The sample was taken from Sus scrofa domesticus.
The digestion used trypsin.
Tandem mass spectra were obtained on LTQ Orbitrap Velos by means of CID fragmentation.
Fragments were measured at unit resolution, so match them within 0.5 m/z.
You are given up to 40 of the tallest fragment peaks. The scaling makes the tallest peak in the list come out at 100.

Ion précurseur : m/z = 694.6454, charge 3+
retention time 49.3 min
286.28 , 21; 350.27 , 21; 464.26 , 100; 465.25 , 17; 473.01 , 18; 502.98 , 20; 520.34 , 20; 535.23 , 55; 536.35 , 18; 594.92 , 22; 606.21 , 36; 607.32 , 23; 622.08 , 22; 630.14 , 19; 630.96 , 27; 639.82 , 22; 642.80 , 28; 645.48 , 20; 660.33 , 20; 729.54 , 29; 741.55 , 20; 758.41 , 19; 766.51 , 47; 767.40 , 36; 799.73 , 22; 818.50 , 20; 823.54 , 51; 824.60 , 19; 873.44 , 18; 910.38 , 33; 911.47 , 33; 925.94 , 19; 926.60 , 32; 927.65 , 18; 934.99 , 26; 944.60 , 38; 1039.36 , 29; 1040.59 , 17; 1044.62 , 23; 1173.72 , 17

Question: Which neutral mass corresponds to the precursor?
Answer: Computed: 2080.914 Da. Method: (m/z − 1.00728) × 3.

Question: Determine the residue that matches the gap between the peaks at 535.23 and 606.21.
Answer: The spacing of 70.98 matches alanine (A), whose residue mass is 71.04.

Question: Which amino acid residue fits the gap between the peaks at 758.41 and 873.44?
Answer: Gap 115.03: aspartate (D), residue mass 115.03.

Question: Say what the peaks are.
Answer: 464.26 -> y3, 535.23 -> y4, 823.54 -> y7, 766.51 -> y6, 944.60 -> b11, 606.21 -> y5, 910.38 -> y8, 1039.36 -> y9, 286.28 -> b3, 520.34 -> y9++, 645.48 -> b8, 758.41 -> b9, 824.60 -> y7 iso1, 536.35 -> y4 iso1, 873.44 -> b10, 473.01 -> b11++, 465.25 -> y3 iso1

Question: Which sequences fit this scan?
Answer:
1) TLASGGSALDAVESGC(+57.02)AAC(+57.02)ER (confident)

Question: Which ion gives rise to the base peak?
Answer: The m/z 464.26 peak is y3, meaning the last 3 residues (CER), charge 1+.

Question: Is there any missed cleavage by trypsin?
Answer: It has none.

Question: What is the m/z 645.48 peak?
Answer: The ion b8 gives the peak at m/z 645.48; it corresponds to the first 8 residues (TLASGGSA), charge 1+.